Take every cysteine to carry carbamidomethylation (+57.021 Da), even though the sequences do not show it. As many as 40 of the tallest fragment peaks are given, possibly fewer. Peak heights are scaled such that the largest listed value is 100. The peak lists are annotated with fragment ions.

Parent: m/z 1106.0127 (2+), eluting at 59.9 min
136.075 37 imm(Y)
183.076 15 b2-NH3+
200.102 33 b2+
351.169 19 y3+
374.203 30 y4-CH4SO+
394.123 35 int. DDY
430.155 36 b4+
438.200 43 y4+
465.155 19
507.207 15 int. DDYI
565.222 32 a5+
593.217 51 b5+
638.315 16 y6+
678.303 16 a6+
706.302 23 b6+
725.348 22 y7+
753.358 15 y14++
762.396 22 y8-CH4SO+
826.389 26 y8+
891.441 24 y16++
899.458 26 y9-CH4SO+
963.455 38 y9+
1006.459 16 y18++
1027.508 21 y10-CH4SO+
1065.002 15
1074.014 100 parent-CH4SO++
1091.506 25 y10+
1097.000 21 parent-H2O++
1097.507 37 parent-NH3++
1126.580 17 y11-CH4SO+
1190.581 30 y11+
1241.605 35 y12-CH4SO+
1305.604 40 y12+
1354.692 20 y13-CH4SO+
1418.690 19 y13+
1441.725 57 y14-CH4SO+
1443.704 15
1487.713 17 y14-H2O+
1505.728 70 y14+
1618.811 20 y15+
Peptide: AQDDYISLDVQHTSSISGM(+15.99)K - 0.99
Formula: C92H147N25O36S | Intensity explained: 96% | Bonds covered: 14 of 19 | From protein: Intron Large complex component GCFC2 (GCFC2, P16383) | Observed mass: 2210.011 Da

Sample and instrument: In terms of species, the sample is from Homo sapiens. Enzymatic digestion was performed using trypsin. Spectra were acquired by HCD fragmentation.